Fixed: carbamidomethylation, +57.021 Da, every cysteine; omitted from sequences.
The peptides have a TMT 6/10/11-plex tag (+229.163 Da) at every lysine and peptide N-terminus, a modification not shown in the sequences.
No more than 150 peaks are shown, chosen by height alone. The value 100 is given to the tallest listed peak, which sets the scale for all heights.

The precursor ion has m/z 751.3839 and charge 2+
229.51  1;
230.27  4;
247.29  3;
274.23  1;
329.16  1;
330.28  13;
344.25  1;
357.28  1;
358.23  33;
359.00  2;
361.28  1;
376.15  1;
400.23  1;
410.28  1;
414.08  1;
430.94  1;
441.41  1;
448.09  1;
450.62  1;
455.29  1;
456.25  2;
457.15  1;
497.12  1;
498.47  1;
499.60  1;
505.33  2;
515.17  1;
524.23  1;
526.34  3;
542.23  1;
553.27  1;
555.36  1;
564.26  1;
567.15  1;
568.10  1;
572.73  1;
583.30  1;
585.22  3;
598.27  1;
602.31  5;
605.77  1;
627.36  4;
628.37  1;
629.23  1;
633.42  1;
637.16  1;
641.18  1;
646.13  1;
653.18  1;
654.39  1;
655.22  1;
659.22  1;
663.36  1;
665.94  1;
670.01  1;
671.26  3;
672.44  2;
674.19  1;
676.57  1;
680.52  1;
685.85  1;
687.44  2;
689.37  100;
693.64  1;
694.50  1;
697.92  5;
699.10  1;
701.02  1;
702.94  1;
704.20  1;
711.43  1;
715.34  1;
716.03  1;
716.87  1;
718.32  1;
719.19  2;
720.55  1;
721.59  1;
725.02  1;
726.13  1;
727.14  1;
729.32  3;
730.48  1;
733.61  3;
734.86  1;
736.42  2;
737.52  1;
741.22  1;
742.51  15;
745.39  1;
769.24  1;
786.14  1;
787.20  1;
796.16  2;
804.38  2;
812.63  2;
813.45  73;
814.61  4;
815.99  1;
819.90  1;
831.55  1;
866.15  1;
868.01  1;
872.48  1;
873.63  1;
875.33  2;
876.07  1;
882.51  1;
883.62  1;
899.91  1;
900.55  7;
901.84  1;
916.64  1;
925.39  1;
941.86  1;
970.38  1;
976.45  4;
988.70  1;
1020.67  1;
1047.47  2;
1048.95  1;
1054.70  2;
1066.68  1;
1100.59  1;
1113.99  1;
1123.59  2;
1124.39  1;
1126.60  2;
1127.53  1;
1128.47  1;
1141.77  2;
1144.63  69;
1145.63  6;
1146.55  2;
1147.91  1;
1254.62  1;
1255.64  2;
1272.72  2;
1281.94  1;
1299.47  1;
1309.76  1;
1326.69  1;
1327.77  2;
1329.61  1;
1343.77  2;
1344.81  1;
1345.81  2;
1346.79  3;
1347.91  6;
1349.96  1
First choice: QPATADSPGSWR - 99%
Monoisotopic mass: 1500.7524 Da | Precursor error: +0.6 ppm | Bond coverage: 7 of 11 | Source protein: Kinesin-associated protein 3 (PAPYR_283, A0ABQ8UZ41) | Taxon: Paratrimastix pyriformis
Labelled peaks: 689.37: y6 | 813.45: b6 | 1144.63: y11 | 358.23: b1 | 742.51: p-H2O++ | 330.28: a1 | 900.55: b7 | 1145.63: y11 13C | 602.31: y5 | 814.61: b6 13C | 627.36: b4 | 976.45: y9 | 585.22: y5-NH3 | 671.26: y6-H2O | 526.34: b3 | 804.38: y7 | 1141.77: b10 | 628.37: b4 13C

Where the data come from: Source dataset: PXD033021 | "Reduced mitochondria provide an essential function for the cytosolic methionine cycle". Sample: Paratrimastix pyriformis. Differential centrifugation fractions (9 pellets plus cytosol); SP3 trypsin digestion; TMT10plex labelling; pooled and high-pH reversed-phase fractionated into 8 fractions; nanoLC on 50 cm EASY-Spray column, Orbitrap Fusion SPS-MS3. Sample details: material: cells; tmt channels: differential centrifugation subcellular fractions (LOPIT). The sample was digested using trypsin. Data were collected with CID fragmentation on Orbitrap Fusion. Fragment tolerance: 0.5 m/z.